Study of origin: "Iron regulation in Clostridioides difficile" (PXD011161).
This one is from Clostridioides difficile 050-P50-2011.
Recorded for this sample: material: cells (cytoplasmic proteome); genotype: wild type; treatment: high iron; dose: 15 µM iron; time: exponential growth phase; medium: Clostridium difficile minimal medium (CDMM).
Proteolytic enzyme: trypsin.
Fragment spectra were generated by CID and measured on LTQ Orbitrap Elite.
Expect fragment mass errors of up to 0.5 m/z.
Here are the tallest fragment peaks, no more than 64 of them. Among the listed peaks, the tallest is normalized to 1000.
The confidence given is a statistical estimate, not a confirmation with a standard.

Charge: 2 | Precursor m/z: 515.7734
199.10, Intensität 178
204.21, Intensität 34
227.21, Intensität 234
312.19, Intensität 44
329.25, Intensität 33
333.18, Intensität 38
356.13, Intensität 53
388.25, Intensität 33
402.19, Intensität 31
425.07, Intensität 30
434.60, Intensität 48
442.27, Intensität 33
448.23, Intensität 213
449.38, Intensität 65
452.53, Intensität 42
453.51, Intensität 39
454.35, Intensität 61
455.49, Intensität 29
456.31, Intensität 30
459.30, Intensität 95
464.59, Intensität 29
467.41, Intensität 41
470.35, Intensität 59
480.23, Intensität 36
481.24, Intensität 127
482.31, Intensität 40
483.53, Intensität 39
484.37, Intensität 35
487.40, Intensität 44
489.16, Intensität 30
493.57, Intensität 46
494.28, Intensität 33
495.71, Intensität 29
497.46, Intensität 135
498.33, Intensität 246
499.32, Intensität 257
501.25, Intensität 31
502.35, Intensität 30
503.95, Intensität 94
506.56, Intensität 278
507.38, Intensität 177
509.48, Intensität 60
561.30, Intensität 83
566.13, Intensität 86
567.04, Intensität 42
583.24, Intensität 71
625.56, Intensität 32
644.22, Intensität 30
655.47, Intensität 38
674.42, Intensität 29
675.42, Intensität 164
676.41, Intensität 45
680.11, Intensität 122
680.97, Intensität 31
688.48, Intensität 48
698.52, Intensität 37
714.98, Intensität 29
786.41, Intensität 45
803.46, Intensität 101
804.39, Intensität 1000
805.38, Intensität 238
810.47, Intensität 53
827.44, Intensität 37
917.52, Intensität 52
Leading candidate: LLENLN[Deamidated]EGK - near certain
Calculated monoisotopic mass: 1029.5342 Da | Share of listed intensity explained: 53% | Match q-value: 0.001 | Protein match: NADH peroxidase (rbr1_1, A0A9X8RHB1) | Position in protein: 125-133 | Taxon: Clostridioides difficile | Precursor neutral mass: 1029.532 Da | Order not fixed by the main ion series: G8-K9
Labelled peaks:
  204.21 y2
  333.18 y3
  448.23 y4
  561.30 y5
  675.42 y6
  804.39 y7
  917.52 y8
  459.30 y8^2+
  227.21 b2
  470.35 b4
  698.52 b6
  827.44 b7
  786.41 y7-H2O
  810.47 b7-NH3
  199.10 a2
  442.27 a4
  506.56 p-H2O^2+
  449.38 y4 M+1
  676.41 y6 M+1
  805.38 y7 M+1